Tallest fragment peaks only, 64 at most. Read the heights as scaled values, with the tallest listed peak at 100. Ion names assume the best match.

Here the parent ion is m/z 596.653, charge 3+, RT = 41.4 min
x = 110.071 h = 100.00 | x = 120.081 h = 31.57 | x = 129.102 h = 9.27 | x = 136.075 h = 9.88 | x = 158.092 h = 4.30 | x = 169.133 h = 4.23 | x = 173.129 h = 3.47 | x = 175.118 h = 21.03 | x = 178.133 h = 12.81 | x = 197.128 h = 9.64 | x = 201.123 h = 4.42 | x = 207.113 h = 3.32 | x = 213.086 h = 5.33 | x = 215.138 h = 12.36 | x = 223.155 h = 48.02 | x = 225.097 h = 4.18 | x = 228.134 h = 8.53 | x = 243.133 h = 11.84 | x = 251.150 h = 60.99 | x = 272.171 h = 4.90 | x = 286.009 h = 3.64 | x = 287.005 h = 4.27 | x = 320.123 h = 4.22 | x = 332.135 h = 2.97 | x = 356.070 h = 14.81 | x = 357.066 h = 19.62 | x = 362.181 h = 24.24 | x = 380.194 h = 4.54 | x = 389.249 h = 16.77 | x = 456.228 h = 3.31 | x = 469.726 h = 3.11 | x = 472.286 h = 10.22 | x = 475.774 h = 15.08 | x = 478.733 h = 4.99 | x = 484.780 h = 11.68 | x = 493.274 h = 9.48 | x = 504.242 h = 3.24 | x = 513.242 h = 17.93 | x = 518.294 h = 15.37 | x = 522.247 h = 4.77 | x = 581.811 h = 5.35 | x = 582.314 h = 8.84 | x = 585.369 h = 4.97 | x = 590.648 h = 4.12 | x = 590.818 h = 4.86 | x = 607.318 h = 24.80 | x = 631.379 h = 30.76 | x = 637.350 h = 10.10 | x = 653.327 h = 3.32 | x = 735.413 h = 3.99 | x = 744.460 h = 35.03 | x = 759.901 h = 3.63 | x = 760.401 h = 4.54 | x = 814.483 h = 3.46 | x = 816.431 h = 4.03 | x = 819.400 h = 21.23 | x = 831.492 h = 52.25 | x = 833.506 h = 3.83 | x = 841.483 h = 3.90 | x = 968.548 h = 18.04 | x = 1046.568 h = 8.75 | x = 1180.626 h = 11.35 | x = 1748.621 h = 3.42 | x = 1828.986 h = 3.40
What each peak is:
  175.118 y1
  389.249 y3
  518.294 y4
  631.379 y5
  744.460 y6
  831.492 y7
  968.548 y8
  484.780 y8++
  1180.626 y10
  590.818 y10++
  251.150 b2
  380.194 b3
  493.274 b4
  607.318 b5
  819.400 b7
  478.733 b8++
  522.247 b9++
  158.092 y1-NH3
  475.774 y8-H2O++
  581.811 y10-H2O++
  582.314 y10-NH3++
  759.901 y13-H2O++
  816.431 y14-H2O++
  362.181 b3-H2O
  469.726 b8-H2O++
  513.242 b9-H2O++
  223.155 a2
  590.648 p-NH3+++
  173.129 internal-SI-CO
  197.128 internal-TL-H2O
  201.123 internal-SI
  213.086 internal-PD
  215.138 internal-TL
  225.097 internal-HS
  228.134 internal-IN
  243.133 internal-LE
  110.071 imm(H)
  760.401 y13-H2O++ iso1
Match: HLEINPDHSIIETLR isolated at M+1 - probable
Elemental formula: C78H127N23O25; Matched intensity: 77%; Cleavages seen: 11 of 14; Protein match: Heat shock protein HSP 90-alpha (HSP90AA1, P07900); Taxon: Homo sapiens; Measured neutral mass: 1786.937 Da (M+1 peak)

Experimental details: The sample derives from Homo sapiens. The proteins had been digested by trypsin. Precursors were fragmented using HCD.